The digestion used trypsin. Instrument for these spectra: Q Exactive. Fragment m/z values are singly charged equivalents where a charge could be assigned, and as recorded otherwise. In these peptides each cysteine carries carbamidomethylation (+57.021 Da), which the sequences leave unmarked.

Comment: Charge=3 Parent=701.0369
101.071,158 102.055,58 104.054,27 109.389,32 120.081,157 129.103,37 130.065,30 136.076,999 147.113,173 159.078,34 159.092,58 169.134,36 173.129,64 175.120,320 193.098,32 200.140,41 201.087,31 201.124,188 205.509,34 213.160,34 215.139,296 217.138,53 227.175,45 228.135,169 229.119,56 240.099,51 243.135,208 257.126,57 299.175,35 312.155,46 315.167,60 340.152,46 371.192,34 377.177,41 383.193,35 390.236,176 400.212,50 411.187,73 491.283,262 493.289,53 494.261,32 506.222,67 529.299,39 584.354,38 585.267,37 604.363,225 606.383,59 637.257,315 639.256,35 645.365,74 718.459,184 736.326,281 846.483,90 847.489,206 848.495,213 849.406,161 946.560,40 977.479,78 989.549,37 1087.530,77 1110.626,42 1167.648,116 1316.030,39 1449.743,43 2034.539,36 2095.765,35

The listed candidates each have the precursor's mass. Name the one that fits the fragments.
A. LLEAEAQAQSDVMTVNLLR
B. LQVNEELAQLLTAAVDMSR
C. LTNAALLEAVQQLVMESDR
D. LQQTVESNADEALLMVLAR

Answer: C

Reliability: almost certain, 99%
Peak annotations: 101.071 -> Imm-Q, 102.055 -> Imm-E, 104.054 -> Imm-M, 175.120 -> y1, 215.139 -> b2, 257.126 -> internal NAA, 312.155 -> b3-NH3, 377.177 -> y3, 383.193 -> b4-NH3, 400.212 -> b4, 506.222 -> y4, 637.257 -> y5, 736.326 -> y6, 849.406 -> y7, 977.479 -> y8, 1087.530 -> y9-H2O